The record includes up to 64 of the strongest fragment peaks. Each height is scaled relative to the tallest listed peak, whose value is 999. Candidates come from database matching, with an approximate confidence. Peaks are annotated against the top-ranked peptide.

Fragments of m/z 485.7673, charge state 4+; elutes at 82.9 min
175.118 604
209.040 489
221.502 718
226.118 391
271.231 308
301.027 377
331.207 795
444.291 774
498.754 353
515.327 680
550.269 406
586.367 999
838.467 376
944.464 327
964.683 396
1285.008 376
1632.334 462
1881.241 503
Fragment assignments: 586.367 y_6, 331.207 y_3, 444.291 y_4, 515.327 y_5, 175.118 y_1, 550.269 b_11++
Rank 1: SSEVRPGETVGAALAALGVR
Confidence: 90%
PTMs: none
Chemical formula: C82H142N26O28
Theoretical neutral mass: 1939.0487 Da
Mass error: -4.4 ppm
From protein: Threonine--tRNA ligase (thrS, A0A0K2G831)
Residues: 10-29
Protein's organism: Nitrospira moscoviensis
Measured neutral mass: 1939.040 Da

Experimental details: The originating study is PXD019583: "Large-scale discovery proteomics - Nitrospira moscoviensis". Biological source: Nitrospira moscoviensis. Recorded for this sample: run type: fraction series; strain: M-1; genome: NZ_CP011801.1; material: cells; medium: NOB mineral salts medium with nitrite; setting: membrane bioreactor, steady state; extract: soluble protein fraction, high pH reversed-phase fractionated; fraction: high pH fraction 7. Enzyme: trypsin. The data come from Q Exactive.